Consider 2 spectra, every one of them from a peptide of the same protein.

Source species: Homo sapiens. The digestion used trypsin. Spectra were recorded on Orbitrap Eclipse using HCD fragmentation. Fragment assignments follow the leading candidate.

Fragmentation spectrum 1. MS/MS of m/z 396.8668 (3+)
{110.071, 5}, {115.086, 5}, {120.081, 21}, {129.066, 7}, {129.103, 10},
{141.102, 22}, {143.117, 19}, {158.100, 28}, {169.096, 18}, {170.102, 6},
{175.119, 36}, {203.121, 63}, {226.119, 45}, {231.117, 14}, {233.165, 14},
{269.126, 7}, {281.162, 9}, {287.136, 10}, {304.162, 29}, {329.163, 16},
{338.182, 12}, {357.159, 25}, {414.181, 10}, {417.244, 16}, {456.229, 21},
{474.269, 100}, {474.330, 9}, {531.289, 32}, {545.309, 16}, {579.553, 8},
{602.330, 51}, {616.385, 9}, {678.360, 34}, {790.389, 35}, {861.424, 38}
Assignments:
474.27  y4
203.12  a2
602.33  y6
226.12  internal-PAG
861.42  y9
175.12  y1
790.39  y8
304.16  y2
357.16  internal-PAGM
141.10  internal-PA-CO
456.23  b5
169.10  internal-PA
417.24  y3
545.31  y5
231.12  b2
414.18  internal-PAGMG
287.14  y2-NH3
129.07  internal-AG
Sequence: MVPAGMGAGLER
Confidence: 99%

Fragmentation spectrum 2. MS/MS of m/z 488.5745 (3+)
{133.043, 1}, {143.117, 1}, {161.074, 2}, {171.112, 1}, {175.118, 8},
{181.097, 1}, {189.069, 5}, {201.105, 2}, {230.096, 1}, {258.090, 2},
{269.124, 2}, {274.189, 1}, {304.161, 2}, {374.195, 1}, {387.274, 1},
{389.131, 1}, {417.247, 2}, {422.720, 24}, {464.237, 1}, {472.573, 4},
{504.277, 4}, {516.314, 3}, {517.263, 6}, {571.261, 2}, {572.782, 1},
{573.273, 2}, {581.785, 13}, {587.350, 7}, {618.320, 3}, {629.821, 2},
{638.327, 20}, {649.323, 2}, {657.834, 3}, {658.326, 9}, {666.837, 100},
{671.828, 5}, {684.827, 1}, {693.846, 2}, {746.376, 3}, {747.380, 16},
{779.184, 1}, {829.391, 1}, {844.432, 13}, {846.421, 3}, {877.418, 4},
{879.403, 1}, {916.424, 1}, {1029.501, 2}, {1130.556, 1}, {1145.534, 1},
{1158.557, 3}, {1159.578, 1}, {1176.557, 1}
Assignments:
666.84  y12 2+
638.33  y11 2+
581.79  y10 2+
658.33  y12-NH3 2+
175.12  y1
517.26  y9 2+
189.07  b2
504.28  y4
877.42  y8
746.38  y7
618.32  y5
657.83  y12-H2O 2+
573.27  y10-NH3 2+
304.16  y2
417.25  y3
161.07  a2
143.12  internal-GL-CO
1145.53  y10-NH3
171.11  internal-GL
572.78  y10-H2O 2+
Sequence: MGLERMGANSLER
Confidence: 99%
Likely interfering peptide: MPC(cam)AELVR, 2+, precursor 488.24. Ions: y2 274.19, b3 389.13, y4 516.31, y5 587.35, y6 747.38, y7 844.43

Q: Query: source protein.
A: Heterogeneous nuclear ribonucleoprotein M (HNRNPM, P52272).

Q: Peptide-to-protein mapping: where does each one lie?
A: MVPAGMGAGLER (532-543), MGLERMGANSLER (566-578).

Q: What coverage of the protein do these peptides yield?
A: The protein has 730 residues and they cover 25 of them (3%).